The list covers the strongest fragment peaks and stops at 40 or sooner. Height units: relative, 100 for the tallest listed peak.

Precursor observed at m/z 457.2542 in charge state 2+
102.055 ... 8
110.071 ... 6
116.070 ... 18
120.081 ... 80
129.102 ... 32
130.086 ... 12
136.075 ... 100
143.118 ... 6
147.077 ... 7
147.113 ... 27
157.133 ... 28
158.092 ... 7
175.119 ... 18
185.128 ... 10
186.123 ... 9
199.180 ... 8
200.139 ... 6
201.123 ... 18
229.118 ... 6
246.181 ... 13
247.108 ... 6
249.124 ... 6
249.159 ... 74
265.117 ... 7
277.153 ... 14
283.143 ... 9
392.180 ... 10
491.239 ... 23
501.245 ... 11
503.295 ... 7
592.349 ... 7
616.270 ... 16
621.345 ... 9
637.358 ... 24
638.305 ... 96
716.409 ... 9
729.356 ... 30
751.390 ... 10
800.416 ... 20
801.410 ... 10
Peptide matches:
#1 IYYLDVK - probable
Modified residues: none | Calculated monoisotopic mass: 912.4957 Da | Neutral mass: 912.494 Da
What each peak is: [(129.10, "y1-H2O"), (130.09, "y1-NH3"), (136.08, "Y immonium"), (147.11, "y1"), (246.18, "y2"), (249.16, "a2"), (277.15, "b2"), (392.18, "internal YLD"), (637.36, "y5"), (800.42, "y6")]

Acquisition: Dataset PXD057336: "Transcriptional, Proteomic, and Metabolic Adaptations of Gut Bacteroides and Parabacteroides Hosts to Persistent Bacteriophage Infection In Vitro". The study asks how gut Bacteroides and Parabacteroides hosts adapt to persistent phage infection (crAss-like and other phages), allowing phage and host to coexist. Four phage-host pairs were serially co-cultured with phage, or without phage as controls, for 5 days in FAB medium, with 4 biological replicates each. Cell pellets and culture supernatants were collected at mid-log phase on day 5 for proteomics. The proteins had been digested by trypsin. Fragmentation was carried out by HCD, with Orbitrap Exploris 480 as the instrument.